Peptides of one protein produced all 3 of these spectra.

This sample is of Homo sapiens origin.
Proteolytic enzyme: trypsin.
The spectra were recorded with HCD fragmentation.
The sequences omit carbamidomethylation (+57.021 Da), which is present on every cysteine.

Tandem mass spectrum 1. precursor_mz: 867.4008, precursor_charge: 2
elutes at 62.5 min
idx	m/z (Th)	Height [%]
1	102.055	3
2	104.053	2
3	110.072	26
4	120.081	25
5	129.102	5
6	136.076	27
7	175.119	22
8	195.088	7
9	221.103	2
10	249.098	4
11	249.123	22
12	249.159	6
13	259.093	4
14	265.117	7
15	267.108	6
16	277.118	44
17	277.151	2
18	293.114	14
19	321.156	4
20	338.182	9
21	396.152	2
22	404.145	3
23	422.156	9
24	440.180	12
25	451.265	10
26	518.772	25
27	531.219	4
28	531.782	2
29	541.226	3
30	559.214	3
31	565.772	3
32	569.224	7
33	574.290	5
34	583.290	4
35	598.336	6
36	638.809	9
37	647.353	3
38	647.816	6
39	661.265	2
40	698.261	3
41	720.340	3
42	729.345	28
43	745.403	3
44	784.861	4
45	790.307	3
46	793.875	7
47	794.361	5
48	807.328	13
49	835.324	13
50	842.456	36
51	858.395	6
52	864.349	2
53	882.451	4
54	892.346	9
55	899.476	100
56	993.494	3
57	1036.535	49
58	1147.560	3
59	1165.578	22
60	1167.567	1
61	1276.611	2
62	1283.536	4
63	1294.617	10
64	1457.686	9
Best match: FEYEEHGPFFLYR
Est. probability: 0.99
Other possibilities: none in contention
Identified fragments: 175.119 -> y(1), 338.182 -> y(2), 451.265 -> y(3), 598.336 -> y(4), 745.403 -> y(5), 842.456 -> y(6), 899.476 -> y(7), 1036.535 -> y(8), 518.772 -> y(8)++, 1165.578 -> y(9), 583.290 -> y(9)++, 1294.617 -> y(10), 647.816 -> y(10)++, 1457.686 -> y(11), 729.345 -> y(11)++, 277.118 -> b(2), 440.180 -> b(3), 569.224 -> b(4), 698.261 -> b(5), 835.324 -> b(6), 892.346 -> b(7), 1283.536 -> b(10), 321.156 -> y(2)-NH3, 882.451 -> y(7)-NH3, 1147.560 -> y(9)-H2O, 574.290 -> y(9)-H2O++, 1276.611 -> y(10)-H2O, 638.809 -> y(10)-H2O++, 720.340 -> y(11)-H2O++, 784.861 -> y(12)-H2O++, 249.123 -> a(2), 541.226 -> a(4), 807.328 -> a(6), 864.349 -> a(7), 858.395 -> precursor-H2O++, 195.088 -> int. HG, 249.098 -> int. EH-H2O, 259.093 -> int. EE, 265.117 -> int. EY-CO, 267.108 -> int. EH, 293.114 -> int. EY, 396.152 -> int. EEH, 404.145 -> int. EYE-H2O, 422.156 -> int. EYE, 559.214 -> int. YEEH, 102.055 -> imm E, 110.072 -> imm H, 120.081 -> imm F, 136.076 -> imm Y

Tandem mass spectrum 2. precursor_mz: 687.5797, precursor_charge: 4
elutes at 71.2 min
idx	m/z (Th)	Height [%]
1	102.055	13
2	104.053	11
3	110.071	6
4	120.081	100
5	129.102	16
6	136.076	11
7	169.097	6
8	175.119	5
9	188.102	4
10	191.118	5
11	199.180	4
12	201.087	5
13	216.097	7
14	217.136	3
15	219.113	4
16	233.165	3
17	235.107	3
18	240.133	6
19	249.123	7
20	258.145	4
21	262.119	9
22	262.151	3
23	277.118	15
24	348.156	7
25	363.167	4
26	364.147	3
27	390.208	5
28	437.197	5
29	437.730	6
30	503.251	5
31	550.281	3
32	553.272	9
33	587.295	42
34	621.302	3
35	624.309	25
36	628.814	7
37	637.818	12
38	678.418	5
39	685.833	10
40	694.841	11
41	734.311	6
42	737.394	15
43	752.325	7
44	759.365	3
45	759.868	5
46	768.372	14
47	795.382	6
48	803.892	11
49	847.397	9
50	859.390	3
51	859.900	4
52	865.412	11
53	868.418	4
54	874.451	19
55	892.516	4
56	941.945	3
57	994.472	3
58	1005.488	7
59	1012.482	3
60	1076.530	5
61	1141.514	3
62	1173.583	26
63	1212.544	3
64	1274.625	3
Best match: EKYAEMLFEAFNTPAMHIAYQSR
Est. probability: 0.99
Other possibilities: none in contention
Identified fragments: 175.119 -> y(1), 262.151 -> y(2), 390.208 -> y(3), 553.272 -> y(4), 624.309 -> y(5), 737.394 -> y(6), 874.451 -> y(7), 437.730 -> y(7)++, 1005.488 -> y(8), 503.251 -> y(8)++, 1076.530 -> y(9), 1173.583 -> y(10), 587.295 -> y(10)++, 1274.625 -> y(11), 637.818 -> y(11)++, 694.841 -> y(12)++, 768.372 -> y(13)++, 803.892 -> y(14)++, 868.418 -> y(15)++, 941.945 -> y(16)++, 258.145 -> b(2), 752.325 -> b(6), 865.412 -> b(7), 1012.482 -> b(8), 1141.514 -> b(9), 628.814 -> y(11)-H2O++, 685.833 -> y(12)-H2O++, 759.365 -> y(13)-H2O++, 759.868 -> y(13)-NH3++, 795.382 -> y(14)-NH3++, 859.900 -> y(15)-NH3++, 240.133 -> b(2)-H2O, 734.311 -> b(6)-H2O, 847.397 -> b(7)-H2O, 994.472 -> b(8)-H2O, 102.055 -> a(1), 169.097 -> int. PA, 188.102 -> int. NT-CO, 191.118 -> int. AF-CO, 201.087 -> int. AE, 216.097 -> int. NT, 219.113 -> int. AF, 235.107 -> int. YA, 249.123 -> int. FE-CO, 262.119 -> int. FN, 277.118 -> int. FE, 348.156 -> int. FEA, 363.167 -> int. FNT, 364.147 -> int. YAE, 437.197 -> int. PAMH, 550.281 -> int. PAMHI, 104.053 -> imm M, 110.071 -> imm H, 120.081 -> imm F, 136.076 -> imm Y

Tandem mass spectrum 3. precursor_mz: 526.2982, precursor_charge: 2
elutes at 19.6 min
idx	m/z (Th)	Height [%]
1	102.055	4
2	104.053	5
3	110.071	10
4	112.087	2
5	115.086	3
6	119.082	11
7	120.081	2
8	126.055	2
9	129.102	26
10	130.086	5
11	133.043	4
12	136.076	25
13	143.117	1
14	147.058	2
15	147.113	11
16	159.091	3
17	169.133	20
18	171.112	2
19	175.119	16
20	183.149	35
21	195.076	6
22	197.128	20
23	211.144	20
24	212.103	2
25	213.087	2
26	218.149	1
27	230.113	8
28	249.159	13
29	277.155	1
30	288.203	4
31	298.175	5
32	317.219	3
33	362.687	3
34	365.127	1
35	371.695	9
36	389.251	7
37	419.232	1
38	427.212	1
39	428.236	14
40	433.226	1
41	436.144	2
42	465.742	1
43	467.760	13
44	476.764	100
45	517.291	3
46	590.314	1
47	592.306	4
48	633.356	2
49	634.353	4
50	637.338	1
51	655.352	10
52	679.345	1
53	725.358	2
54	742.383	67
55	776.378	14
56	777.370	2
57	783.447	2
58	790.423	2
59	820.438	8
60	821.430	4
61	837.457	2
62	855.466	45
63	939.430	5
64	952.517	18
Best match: VPLSEHTIR
Est. probability: 0.99
Other possibilities: none in contention
Identified fragments: 175.119 -> y(1), 288.203 -> y(2), 389.251 -> y(3), 655.352 -> y(5), 742.383 -> y(6), 371.695 -> y(6)++, 855.466 -> y(7), 428.236 -> y(7)++, 952.517 -> y(8), 476.764 -> y(8)++, 197.128 -> b(2), 637.338 -> y(5)-H2O, 725.358 -> y(6)-NH3, 362.687 -> y(6)-H2O++, 837.457 -> y(7)-H2O, 419.232 -> y(7)-H2O++, 467.760 -> y(8)-H2O++, 169.133 -> a(2), 517.291 -> precursor-H2O++, 183.149 -> int. PL-CO, 211.144 -> int. PL, 298.175 -> int. PLS, 102.055 -> imm E, 110.071 -> imm H, 112.087 -> imm R-NH3

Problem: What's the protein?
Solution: Actin-like protein 7A (ACTL7A, Q9Y615).

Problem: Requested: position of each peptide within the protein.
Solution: EKYAEMLFEAFNTPAMHIAYQSR (181-203), VPLSEHTIR (292-300), FEYEEHGPFFLYR (420-432).

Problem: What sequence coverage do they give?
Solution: 45 of 435 residues; coverage 10%.